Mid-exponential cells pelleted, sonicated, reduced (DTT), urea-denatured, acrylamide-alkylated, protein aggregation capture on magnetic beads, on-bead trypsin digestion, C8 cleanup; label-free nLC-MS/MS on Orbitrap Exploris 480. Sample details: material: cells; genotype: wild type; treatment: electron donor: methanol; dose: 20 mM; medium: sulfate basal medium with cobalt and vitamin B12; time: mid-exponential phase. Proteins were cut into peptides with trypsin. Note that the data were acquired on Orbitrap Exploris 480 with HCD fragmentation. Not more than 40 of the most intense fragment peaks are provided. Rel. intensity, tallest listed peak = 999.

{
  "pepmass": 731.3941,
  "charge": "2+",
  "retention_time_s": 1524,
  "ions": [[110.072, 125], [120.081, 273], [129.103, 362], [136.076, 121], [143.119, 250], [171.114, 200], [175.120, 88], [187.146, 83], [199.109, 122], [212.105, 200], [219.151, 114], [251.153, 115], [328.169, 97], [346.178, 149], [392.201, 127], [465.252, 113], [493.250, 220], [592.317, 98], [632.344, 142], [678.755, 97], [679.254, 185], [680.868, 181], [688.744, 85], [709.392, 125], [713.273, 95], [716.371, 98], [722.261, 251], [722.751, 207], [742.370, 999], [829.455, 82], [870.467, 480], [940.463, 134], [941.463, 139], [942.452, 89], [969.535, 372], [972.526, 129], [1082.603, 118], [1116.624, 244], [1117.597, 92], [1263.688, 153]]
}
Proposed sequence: TPFFVKPNAGMPR (0.99)
Elemental formula: C68H104N18O16S
Calculated monoisotopic mass: 1460.7598 Da
Bonds covered: 7 of 12
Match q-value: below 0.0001
From protein: Methionine synthase (C3Y92_10120, A0A4V0YQU9)
Residues: 223-235
Observed mass: 1460.774 Da
Annotation: 120.081 Imm-F; 171.114 a2; 175.120 y1; 199.109 b2; 212.105 internal-PN; 328.169 b3-H2O; 346.178 b3; 392.201 internal-PFF; 465.252 a4; 493.250 b4; 592.317 b5; 632.344 y11^2; 680.868 y12^2; 742.370 y7; 870.467 y8; 969.535 y9; 1263.688 y11